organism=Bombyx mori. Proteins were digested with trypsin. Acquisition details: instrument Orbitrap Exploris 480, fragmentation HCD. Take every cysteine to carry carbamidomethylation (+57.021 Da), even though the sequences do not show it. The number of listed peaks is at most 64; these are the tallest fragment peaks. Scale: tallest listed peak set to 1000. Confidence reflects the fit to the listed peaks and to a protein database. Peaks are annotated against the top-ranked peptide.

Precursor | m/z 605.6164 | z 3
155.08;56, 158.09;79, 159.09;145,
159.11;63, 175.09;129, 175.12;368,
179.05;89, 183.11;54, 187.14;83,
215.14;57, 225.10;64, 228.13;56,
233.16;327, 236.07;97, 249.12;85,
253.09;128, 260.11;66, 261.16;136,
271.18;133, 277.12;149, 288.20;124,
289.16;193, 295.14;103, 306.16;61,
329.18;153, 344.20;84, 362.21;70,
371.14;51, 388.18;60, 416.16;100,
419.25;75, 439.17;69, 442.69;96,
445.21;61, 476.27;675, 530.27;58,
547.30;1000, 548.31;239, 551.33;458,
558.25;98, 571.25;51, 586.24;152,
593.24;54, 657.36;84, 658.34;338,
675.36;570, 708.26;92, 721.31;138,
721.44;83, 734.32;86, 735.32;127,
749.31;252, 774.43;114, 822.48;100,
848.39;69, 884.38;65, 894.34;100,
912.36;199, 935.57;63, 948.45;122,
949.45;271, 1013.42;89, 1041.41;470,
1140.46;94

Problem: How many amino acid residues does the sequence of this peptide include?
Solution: It contains 14 residues.

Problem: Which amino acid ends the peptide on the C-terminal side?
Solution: Arginine, i.e. R.

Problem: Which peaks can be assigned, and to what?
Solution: 175.12 -> y1; 288.20 -> y2; 419.25 -> y3; 476.27 -> y4; 547.30 -> y5; 675.36 -> y6; 774.43 -> y7; 586.24 -> b4; 749.31 -> b5; 912.36 -> b6; 1041.41 -> b7; 158.09 -> y1-NH3; 271.18 -> y2-NH3; 658.34 -> y6-NH3; 306.16 -> a2; 558.25 -> a4; 721.31 -> a5; 884.38 -> a6; 1013.42 -> a7; 225.10 -> internal DH-CO; 228.13 -> internal VQ; 253.09 -> internal DH; 260.11 -> internal AGM; 416.16 -> internal DHY; 439.17 -> internal WDH; 593.24 -> internal HYYE; 159.09 -> imm. W

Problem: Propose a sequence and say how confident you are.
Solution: FWDHYYEVQAGMLR 99%

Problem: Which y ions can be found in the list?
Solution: y1, y2, y3, y4, y5, y6 and y7.